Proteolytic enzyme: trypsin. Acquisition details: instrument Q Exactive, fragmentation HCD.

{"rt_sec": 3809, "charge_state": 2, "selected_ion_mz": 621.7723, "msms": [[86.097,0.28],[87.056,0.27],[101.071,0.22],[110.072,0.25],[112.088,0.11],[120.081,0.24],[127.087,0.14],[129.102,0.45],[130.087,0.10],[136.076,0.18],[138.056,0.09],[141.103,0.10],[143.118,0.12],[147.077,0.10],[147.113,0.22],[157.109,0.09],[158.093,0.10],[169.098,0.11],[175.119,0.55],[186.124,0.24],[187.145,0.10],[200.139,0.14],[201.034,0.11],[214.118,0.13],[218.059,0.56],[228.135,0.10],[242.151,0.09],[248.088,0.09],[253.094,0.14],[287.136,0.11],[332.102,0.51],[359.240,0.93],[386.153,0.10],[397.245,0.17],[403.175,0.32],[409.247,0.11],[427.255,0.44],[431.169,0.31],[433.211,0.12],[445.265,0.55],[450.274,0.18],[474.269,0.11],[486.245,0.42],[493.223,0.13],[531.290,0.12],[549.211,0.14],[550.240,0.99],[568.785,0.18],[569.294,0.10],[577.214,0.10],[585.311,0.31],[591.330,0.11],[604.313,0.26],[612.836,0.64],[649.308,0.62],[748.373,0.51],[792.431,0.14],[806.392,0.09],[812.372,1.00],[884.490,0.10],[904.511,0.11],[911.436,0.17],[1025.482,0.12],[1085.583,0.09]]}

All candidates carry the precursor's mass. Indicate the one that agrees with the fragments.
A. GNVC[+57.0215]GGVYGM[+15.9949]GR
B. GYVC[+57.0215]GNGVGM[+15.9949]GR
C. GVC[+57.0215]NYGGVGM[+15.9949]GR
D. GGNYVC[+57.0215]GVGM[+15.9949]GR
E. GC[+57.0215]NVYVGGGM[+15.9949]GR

E, i.e. GC[+57.0215]NVYVGGGM[+15.9949]GR.

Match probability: 0.99
Fragment annotation: 812.372 (y8); 550.240 (y6); 649.308 (y7); 218.059 (b2); 175.119 (y1); 332.102 (b3); 748.373 (y8-CH4SO); 486.245 (y6-CH4SO); 403.175 (a4); 431.169 (b4); 585.311 (y7-CH4SO); 87.056 (imm N); 136.076 (imm Y); 911.436 (y9); 493.223 (y5); 214.118 (internal VGG); 1025.482 (y10); 112.088 (imm R-NH3); 158.093 (y1-NH3); 157.109 (y1-H2O)